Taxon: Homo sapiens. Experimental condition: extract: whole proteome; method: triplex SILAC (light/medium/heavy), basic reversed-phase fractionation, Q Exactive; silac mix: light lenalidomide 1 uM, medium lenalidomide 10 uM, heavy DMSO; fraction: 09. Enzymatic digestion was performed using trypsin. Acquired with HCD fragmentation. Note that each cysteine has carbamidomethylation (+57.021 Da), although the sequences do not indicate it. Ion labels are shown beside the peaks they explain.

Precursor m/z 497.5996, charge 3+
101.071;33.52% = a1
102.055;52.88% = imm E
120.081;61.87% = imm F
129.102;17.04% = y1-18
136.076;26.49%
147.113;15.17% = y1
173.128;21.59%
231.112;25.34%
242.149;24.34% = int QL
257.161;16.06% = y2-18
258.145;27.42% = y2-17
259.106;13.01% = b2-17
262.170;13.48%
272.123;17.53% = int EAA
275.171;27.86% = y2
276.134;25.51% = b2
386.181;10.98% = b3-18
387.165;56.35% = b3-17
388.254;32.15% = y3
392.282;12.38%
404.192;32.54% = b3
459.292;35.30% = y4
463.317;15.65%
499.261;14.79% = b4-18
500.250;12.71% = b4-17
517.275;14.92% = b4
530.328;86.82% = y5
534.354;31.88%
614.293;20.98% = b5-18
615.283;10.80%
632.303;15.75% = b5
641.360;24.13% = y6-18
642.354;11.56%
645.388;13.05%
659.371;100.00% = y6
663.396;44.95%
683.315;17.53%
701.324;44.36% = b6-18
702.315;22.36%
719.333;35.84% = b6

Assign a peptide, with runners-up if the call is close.
QFQLDSLEAALQK
How sure: very strong, 99%